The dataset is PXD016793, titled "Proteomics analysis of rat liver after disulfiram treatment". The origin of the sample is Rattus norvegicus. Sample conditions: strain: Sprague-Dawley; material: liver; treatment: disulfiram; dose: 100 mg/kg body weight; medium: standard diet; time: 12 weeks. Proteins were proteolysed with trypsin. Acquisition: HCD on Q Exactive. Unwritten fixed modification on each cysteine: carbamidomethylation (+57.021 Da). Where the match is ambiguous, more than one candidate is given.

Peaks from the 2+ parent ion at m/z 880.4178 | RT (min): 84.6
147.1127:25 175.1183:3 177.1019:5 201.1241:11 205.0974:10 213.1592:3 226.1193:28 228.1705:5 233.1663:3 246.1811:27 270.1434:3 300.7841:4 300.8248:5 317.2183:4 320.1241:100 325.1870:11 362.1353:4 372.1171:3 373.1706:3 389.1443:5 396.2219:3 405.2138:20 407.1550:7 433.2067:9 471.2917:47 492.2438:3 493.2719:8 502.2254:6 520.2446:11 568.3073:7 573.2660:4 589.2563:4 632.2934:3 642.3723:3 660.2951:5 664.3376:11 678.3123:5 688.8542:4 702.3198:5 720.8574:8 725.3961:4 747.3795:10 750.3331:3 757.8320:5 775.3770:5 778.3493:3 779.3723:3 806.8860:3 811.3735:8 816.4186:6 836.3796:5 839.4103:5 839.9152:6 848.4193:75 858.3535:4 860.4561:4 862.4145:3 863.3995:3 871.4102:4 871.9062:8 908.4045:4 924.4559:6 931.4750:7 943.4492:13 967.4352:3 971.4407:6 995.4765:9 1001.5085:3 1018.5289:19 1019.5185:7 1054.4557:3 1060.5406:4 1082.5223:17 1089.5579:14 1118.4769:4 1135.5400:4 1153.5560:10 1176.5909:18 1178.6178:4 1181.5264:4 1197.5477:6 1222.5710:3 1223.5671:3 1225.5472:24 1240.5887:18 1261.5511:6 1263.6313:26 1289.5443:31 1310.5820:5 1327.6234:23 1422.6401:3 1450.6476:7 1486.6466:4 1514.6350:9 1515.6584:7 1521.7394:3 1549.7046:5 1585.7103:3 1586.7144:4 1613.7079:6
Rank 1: no peptide assigned